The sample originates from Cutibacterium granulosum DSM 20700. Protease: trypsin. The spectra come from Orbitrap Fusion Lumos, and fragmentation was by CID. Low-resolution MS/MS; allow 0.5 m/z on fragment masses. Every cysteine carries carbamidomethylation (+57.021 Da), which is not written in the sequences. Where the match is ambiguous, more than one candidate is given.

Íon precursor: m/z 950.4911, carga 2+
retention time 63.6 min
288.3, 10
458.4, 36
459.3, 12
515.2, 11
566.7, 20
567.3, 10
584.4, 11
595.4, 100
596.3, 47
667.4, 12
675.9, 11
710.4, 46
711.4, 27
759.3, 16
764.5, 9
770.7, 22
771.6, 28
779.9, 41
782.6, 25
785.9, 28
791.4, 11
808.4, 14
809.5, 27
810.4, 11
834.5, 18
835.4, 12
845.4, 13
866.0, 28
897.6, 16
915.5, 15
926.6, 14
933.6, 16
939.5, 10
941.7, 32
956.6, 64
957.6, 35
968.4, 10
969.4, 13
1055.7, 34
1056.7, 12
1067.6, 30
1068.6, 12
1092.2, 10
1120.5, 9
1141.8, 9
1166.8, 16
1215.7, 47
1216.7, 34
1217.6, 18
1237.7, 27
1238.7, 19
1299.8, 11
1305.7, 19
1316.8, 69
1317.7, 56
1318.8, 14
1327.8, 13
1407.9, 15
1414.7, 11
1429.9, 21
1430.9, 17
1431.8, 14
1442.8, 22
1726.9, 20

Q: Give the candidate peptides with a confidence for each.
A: AVGDQLTCVFVDHGLLR
Conf.: 99%
Alternatives: n/a

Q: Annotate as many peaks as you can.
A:
ion	m/z
y2	288.3
y4	458.4
y5	595.4
y6	710.4
y7	809.5
y8	956.6
y9	1055.7
y10	1215.7
y11	1316.8
y12	1429.9
b6	584.4
b8	845.4
b12	1305.7
b13	1442.8
y11-NH3	1299.8
b6-NH3	567.3
b7-H2O	667.4
b9-H2O	926.6
a13	1414.7
prec-H2O++	941.7
y4 13C	459.3
y5 13C	596.3
y6 13C	711.4
y7 13C	810.4
y8 13C	957.6
y9 13C	1056.7
y10 13C	1216.7
y11 13C	1317.7
y12 13C	1430.9

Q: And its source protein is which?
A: GMP synthase [glutamine-hydrolyzing] (guaA, U1GDI8), residues 240 to 256.

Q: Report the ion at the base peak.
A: That peak, m/z 595.4, is y5: the last 5 residues (HGLLR), charge 1+.